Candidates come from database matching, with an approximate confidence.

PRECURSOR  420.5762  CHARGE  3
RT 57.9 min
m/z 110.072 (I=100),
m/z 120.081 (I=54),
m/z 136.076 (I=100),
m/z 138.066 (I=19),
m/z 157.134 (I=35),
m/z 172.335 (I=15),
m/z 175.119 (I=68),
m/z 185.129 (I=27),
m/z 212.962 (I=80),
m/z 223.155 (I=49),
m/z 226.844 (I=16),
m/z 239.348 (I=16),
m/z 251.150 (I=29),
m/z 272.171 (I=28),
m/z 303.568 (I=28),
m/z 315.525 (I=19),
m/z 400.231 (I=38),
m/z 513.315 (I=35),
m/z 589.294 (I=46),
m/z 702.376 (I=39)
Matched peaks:
  175.119 y1
  272.171 y2
  400.231 y3
  513.315 y4
  185.129 b2
  157.134 a2
  136.076 immonium Y
Call: LAALTNYLQPR
ID confidence: very high, 99%
Modified residues: none; Molecular formula: C57H94N16O16; Calculated mass: 1258.7034 Da; Matched intensity: 39%; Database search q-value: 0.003; Residues the ladder does not order: L1-A2, A3-Y7

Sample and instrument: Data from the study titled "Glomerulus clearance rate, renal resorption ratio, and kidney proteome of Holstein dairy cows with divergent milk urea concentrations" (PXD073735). Source organism: Bos taurus. The sample: strain: German Holstein; material: kidney cortex and medulla; medium: total mixed ration, 15% crude protein. Proteolysis: trypsin. Acquisition was done on Q Exactive HF.